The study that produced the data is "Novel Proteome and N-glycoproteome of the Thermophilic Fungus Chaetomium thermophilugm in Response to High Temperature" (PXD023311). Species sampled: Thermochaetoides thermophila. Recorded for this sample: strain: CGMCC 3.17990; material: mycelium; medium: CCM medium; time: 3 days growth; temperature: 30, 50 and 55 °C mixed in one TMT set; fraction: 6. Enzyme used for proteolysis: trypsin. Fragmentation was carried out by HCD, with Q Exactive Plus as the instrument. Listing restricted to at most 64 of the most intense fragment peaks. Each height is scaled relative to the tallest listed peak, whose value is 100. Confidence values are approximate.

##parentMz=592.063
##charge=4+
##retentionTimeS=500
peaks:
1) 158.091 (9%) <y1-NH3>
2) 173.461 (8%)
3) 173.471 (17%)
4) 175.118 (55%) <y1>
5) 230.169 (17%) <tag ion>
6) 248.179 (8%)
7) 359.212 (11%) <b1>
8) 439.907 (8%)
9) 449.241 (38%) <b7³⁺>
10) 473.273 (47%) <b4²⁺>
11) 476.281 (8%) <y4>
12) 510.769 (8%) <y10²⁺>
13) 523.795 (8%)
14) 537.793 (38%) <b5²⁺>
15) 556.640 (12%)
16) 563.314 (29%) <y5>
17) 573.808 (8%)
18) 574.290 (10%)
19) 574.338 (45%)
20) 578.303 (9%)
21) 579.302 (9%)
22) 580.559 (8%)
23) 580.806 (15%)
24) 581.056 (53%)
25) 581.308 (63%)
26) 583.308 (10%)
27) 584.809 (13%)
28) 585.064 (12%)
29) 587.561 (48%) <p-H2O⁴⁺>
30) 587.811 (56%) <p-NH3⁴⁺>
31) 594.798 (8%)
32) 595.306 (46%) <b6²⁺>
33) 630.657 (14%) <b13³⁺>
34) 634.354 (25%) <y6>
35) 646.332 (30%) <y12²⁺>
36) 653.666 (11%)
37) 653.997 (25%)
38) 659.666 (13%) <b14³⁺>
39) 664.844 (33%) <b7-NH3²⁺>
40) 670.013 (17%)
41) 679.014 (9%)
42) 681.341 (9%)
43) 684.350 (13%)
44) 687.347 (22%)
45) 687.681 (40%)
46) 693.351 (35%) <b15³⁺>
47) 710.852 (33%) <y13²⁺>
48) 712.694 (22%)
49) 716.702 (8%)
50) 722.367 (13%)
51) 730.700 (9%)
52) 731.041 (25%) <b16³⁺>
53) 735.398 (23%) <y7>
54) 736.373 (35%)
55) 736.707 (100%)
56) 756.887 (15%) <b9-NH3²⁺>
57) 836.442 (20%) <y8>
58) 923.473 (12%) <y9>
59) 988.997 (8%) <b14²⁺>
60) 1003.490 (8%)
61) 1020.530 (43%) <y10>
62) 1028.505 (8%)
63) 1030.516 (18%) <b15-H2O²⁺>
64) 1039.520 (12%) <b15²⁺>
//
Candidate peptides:
* [TMT6plex]-ENK[TMT6plex]DEDRPSTTASSTLR (confident, 99%)
Matched intensity: 53% | Cleavages seen: 14 of 16 | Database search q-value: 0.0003 | Order taken from the database: N2-D4